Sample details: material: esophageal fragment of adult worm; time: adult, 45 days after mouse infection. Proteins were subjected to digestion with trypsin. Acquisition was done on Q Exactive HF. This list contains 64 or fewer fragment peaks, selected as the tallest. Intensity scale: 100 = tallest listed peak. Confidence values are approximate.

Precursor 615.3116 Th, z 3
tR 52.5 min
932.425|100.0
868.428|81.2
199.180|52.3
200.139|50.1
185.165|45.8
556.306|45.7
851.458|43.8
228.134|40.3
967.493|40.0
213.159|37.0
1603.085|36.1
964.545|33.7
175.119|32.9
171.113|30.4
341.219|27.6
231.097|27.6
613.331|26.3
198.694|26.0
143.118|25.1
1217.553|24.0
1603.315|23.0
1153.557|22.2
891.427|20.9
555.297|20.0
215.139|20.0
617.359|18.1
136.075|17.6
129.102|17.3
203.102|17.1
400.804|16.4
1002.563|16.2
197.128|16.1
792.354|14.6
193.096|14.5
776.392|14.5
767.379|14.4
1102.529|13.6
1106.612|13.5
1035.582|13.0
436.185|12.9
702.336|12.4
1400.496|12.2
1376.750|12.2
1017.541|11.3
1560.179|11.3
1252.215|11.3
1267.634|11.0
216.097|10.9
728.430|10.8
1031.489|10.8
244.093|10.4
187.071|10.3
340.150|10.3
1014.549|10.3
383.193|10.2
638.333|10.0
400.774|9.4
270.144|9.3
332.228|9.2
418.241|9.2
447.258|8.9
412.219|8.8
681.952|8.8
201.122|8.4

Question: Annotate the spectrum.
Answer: 175.119 y1 | 418.241 y4 | 555.297 y5 | 702.336 y6 | 932.425 y8 | 1031.489 y9 | 1102.529 y10 | 1217.553 y11 | 171.113 b2 | 638.333 y6-CH4SO | 767.379 y7-CH4SO | 868.428 y8-CH4SO | 967.493 y9-CH4SO | 1153.557 y11-CH4SO | 143.118 a2

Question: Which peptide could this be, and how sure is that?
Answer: LGLTELDAVTEM(ox)HSGVR (prob. 0.99)

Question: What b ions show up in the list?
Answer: b2.

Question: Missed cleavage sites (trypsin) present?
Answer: No.